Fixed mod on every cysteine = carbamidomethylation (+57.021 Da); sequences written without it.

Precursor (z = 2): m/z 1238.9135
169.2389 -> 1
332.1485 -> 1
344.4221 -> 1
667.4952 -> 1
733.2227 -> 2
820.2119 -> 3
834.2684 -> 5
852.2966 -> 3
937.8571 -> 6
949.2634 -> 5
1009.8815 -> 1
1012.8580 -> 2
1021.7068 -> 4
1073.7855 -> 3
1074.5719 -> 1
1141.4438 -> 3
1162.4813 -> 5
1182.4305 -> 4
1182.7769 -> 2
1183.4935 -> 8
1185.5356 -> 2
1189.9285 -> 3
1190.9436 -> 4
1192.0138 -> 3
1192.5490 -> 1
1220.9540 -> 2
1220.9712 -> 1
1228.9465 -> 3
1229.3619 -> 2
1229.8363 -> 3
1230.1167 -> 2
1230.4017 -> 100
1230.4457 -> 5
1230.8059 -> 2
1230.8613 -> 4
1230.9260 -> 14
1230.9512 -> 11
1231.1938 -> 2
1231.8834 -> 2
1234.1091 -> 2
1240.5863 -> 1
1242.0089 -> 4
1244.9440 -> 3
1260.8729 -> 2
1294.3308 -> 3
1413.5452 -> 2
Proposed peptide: QIDS(ph)S(ph)EEDDDEEDYDNDKR (60%)
What each peak is: 820.2119 = b6; 949.2634 = b7; 1183.4935 = y9; 1189.9285 = parent-H3PO4^2+; 1230.4017 = parent-NH3^2+; 1294.3308 = b10; 1413.5452 = y11

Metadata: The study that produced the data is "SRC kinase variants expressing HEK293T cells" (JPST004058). Organism(s): Homo sapiens. Experimental condition: strain: HEK293T; material: cell lysate; extract: TiO2 phosphopeptide enrichment; genotype: GFP only (control). The proteins were cleaved with trypsin.